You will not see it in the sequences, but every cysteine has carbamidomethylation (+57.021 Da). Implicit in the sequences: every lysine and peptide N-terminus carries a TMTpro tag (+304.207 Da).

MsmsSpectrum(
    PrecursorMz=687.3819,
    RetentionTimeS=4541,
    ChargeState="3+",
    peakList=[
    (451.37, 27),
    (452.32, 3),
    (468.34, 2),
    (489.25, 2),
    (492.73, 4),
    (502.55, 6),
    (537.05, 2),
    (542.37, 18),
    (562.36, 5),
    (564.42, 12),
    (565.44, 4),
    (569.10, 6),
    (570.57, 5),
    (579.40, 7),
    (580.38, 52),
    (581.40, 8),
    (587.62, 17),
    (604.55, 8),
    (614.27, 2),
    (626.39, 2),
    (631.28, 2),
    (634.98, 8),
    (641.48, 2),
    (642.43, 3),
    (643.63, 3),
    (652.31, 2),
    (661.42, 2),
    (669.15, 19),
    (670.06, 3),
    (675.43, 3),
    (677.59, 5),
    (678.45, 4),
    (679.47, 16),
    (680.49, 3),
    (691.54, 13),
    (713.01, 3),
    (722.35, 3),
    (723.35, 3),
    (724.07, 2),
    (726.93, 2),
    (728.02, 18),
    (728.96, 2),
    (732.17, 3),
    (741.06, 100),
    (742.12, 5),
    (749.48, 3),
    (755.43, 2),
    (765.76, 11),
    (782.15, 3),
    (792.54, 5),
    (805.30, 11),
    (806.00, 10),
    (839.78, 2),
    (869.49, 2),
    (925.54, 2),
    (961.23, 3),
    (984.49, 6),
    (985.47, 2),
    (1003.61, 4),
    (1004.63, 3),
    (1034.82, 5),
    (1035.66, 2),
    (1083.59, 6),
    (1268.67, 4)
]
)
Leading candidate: YTWNDVGQLVEK
P(correct): 99%
Modified residues: only the fixed ones; Formula: C82[13C]14H148N18[15N]4O27; Calculated mass: 2059.1235 Da; Intensity explained: 61%; Protein match: Glycogen debranching enzyme (AGL, P35573); Residues: 192-203; Measured neutral mass: 2059.124 Da
Ion assignments: 741.06 -> b10^2; 580.38 -> y2; 451.37 -> y1; 542.37 -> b6^2; 587.62 -> y8-H2O^2; 679.47 -> y3; 691.54 -> b9^2; 805.30 -> b11^2; 634.98 -> b8^2; 581.40 -> y2 iso1; 984.49 -> b5; 1083.59 -> b6; 792.54 -> y4; 1268.67 -> b8; 680.49 -> y3 iso1; 452.32 -> y1 iso1; 661.42 -> y3-H2O; 755.43 -> b3; 869.49 -> b4; 985.47 -> b5 iso1; 468.34 -> b1

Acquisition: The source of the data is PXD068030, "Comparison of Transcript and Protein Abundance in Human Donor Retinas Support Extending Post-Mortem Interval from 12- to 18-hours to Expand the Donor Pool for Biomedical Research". The sample under study is from Homo sapiens. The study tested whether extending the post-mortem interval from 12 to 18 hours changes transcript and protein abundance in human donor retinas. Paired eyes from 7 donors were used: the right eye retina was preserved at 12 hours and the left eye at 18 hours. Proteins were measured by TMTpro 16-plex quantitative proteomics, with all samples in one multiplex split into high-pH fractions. Experimental condition: material: retina (macular punch inferior to fovea); mixed in multiplex: post-mortem interval 12 h and 18 h, 7 donors; fraction: high pH fraction 29% acetonitrile. The proteins had been digested by trypsin. Fragmentation was carried out by CID, with Orbitrap Eclipse as the instrument. Fragment tolerance: 0.5 m/z.